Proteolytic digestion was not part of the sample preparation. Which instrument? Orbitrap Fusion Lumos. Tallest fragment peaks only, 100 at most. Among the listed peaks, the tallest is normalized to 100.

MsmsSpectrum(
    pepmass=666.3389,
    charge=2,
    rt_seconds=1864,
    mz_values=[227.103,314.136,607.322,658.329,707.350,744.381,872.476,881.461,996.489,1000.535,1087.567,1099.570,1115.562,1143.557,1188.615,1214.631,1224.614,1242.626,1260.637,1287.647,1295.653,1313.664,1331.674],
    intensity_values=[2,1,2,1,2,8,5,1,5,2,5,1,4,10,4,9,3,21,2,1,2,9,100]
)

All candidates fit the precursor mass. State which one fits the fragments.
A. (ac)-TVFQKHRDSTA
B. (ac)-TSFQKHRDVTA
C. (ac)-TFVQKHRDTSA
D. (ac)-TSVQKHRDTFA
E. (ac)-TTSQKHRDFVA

Answer: E
Matched fragment ions of the b and y series: 2 for A, 2 for B, 2 for C, 2 for D and 10 for E.

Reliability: near certain, 99%
Peak assignments:
607.322 → y5
744.381 → y6
872.476 → y7
1000.535 → y8
1087.567 → y9
1188.615 → y10
881.461 → b7
996.489 → b8
1143.557 → b9
1242.626 → b10
227.103 → b2-H2O
314.136 → b3-H2O
707.350 → b6-H2O
1224.614 → b10-H2O
1115.562 → a9
1214.631 → a10
1331.674 → p